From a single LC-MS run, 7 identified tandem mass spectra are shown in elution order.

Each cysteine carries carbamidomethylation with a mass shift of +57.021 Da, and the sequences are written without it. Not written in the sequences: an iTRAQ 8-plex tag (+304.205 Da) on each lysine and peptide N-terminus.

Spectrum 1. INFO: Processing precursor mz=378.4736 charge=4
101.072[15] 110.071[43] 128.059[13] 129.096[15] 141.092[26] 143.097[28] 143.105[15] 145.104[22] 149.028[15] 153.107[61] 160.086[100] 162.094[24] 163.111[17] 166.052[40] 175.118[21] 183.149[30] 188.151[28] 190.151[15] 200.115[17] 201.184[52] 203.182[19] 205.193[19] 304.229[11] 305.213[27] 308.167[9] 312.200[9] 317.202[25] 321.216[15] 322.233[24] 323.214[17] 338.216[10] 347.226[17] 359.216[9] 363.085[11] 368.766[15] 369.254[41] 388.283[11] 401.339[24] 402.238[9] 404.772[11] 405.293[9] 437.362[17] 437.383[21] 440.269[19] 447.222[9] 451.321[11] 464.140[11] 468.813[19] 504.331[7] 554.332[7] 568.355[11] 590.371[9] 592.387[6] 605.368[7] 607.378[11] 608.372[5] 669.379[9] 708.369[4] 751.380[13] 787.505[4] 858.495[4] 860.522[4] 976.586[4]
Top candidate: KAQAQPIM(+15.99), probable
Bond coverage: 6 of 7
Organism: Mus musculus
Neutral mass: 1509.865 Da
Identified fragments: 166.052 y1 | 369.254 b1(2+) | 404.772 b2(2+) | 468.813 b3(2+) | 504.331 b4(2+) | 568.355 b5(2+) | 608.372 b6-NH3(2+) | 101.072 immonium Q | 305.213 whole tag

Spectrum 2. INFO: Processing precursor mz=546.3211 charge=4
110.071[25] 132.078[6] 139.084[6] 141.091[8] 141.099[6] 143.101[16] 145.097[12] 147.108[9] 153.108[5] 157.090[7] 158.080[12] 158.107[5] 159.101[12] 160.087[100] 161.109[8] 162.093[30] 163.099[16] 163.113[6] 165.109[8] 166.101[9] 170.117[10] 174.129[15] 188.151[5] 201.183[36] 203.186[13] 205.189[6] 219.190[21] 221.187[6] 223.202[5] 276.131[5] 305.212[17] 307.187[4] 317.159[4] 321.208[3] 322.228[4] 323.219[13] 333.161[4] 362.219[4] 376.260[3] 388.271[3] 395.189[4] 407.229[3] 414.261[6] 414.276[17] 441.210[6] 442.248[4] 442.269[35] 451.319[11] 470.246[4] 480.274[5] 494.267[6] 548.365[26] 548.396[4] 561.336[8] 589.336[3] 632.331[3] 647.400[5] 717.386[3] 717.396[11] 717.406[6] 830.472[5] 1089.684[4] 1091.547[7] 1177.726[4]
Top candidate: HFQLEQDKPK, confident
Bond coverage: 7 of 9
Organism: Mus musculus
Neutral mass: 2181.255 Da
Identified fragments: 451.319 y1 | 548.365 y2 | 442.269 b1 | 589.336 b2 | 717.396 b3 | 830.472 b4 | 480.274 b5(2+) | 407.229 b4-NH3(2+) | 414.276 a1 | 561.336 a2 | 110.071 immonium H | 305.212 whole tag

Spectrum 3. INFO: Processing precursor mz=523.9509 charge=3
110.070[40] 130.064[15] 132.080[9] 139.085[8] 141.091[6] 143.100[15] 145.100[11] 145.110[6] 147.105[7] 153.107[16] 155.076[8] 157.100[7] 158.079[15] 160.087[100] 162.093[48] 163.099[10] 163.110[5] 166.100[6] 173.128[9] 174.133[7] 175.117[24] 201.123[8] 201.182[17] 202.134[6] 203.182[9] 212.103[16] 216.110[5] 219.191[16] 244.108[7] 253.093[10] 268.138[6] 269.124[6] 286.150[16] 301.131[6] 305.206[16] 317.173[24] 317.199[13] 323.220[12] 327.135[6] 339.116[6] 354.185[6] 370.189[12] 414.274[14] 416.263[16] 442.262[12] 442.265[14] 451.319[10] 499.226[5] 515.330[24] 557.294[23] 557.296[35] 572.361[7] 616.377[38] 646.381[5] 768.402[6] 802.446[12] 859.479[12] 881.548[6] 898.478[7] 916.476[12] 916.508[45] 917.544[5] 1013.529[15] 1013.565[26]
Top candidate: HDPGGWTVIQR, confident
Bond coverage: 9 of 10
Organism: Mus musculus
Neutral mass: 1568.831 Da
Identified fragments: 175.117 y1 | 416.263 y3 | 515.330 y4 | 616.377 y5 | 802.446 y6 | 859.479 y7 | 916.508 y8 | 1013.565 y9 | 442.265 b1 | 557.296 b2 | 768.402 b5 | 286.150 y2-NH3 | 898.478 y8-H2O | 414.274 a1 | 212.103 internal PGG | 301.131 internal GGW | 110.070 immonium H

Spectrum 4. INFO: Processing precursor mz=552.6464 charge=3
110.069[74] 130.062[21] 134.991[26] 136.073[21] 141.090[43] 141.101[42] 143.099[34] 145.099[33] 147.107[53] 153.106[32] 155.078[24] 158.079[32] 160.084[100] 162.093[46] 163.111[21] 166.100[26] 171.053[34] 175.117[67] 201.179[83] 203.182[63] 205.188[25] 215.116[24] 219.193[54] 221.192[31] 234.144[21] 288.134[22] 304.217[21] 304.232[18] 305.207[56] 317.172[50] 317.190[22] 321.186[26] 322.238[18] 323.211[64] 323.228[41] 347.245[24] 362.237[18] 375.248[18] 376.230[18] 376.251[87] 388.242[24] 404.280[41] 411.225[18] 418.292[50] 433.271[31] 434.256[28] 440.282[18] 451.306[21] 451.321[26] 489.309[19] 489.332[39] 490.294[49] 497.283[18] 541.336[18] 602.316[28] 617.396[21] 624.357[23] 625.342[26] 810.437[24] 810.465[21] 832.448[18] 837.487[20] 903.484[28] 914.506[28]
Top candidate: ALQQTWQALHR, confident
Bond coverage: 6 of 10
Organism: Mus musculus
Neutral mass: 1654.917 Da
Identified fragments: 175.117 y1 | 624.357 y5 | 810.437 y6 | 376.251 b1 | 489.332 b2 | 617.396 b3 | 110.069 immonium H

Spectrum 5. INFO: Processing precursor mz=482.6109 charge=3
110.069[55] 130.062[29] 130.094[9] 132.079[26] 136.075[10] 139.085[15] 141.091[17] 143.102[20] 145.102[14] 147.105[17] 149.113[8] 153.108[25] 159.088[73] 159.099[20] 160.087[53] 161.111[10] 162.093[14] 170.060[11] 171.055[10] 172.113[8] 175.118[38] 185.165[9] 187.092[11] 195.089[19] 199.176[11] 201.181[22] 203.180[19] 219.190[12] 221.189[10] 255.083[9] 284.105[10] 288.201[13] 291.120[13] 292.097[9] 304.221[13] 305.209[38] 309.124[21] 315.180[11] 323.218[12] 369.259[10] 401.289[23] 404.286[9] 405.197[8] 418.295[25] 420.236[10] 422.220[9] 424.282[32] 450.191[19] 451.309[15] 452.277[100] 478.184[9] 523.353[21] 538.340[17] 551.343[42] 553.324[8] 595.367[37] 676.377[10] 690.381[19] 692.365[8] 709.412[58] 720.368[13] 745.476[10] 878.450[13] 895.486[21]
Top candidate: FVWNGHLLR, confident
Bond coverage: 8 of 8
Organism: Mus musculus
Neutral mass: 1444.811 Da
Identified fragments: 175.118 y1 | 288.201 y2 | 401.289 y3 | 538.340 y4 | 595.367 y5 | 709.412 y6 | 895.486 y7 | 452.277 b1 | 551.343 b2 | 878.450 y7-NH3 | 424.282 a1 | 523.353 a2 | 110.069 immonium H | 159.088 immonium W | 305.209 whole tag

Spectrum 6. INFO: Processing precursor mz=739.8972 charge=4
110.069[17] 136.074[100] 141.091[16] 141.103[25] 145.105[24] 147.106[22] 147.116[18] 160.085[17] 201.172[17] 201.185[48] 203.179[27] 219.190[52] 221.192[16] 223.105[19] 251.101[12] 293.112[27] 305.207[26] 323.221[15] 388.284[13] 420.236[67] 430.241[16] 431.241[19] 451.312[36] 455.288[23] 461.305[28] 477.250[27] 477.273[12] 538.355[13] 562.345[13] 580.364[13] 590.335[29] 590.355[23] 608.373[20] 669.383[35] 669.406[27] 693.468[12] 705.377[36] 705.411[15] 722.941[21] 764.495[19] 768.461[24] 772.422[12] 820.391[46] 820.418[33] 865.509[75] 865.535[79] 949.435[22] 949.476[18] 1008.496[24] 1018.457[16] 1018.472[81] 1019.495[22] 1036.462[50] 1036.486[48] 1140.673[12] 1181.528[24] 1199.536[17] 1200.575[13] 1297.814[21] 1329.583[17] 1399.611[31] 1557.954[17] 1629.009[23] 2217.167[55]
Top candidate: DGIDDESYEAIFKPVMSK, confident
Bond coverage: 16 of 17
Organism: Mus musculus
Neutral mass: 2955.560 Da
Identified fragments: 451.312 y1 | 538.355 y2 | 669.383 y3 | 768.461 y4 | 865.509 y5 | 1297.814 y6 | 722.941 y7(2+) | 1557.954 y8 | 1629.009 y9 | 420.236 b1 | 590.355 b3 | 705.377 b4 | 820.391 b5 | 949.435 b6 | 1036.462 b7 | 1199.536 b8 | 1399.611 b10 | 1018.457 b7-H2O | 1181.528 b8-H2O | 562.345 a3 | 764.495 internal AIFK | 136.074 immonium Y

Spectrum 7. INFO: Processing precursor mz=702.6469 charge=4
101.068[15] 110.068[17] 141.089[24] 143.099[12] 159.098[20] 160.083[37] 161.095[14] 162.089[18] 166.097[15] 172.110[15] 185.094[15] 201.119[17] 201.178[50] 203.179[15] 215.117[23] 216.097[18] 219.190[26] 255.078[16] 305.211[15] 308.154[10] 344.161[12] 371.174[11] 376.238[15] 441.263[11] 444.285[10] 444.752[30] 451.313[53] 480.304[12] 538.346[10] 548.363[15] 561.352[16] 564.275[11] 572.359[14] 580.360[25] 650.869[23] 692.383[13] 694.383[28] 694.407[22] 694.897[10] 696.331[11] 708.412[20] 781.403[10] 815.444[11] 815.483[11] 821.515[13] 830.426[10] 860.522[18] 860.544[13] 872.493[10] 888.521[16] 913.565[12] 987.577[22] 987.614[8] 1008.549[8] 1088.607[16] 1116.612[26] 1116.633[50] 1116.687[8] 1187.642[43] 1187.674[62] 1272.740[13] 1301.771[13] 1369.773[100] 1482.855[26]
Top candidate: RLEGQVEALSLEASQALQEK, confident
Bond coverage: 11 of 19
Organism: Mus musculus
Neutral mass: 2806.558 Da
Identified fragments: 451.313 y1 | 580.360 y2 | 708.412 y3 | 821.515 y4 | 888.521 b5 | 987.577 b6 | 1116.633 b7 | 1187.674 b8 | 650.869 b9(2+) | 694.407 b10(2+) | 815.444 b12(2+) | 1369.773 b10-H2O | 1482.855 b11-H2O | 860.522 a5 | 305.211 whole tag

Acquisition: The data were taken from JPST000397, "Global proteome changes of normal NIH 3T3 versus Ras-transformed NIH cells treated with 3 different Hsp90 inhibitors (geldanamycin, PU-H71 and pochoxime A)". The sample is from Mus musculus. Conditions of this sample: material: cultured fibroblast cells; time: 24 h treatment; medium: DMEM with 10% fetal bovine serum; mixed in run: normal NIH-3T3 and Ras-transformed NIH-3T3 cells treated with vehicle (DMSO), geldanamycin, PU-H71 or pochoxime A. The enzyme used for digestion was trypsin. The measurements were made on TripleTOF 5600.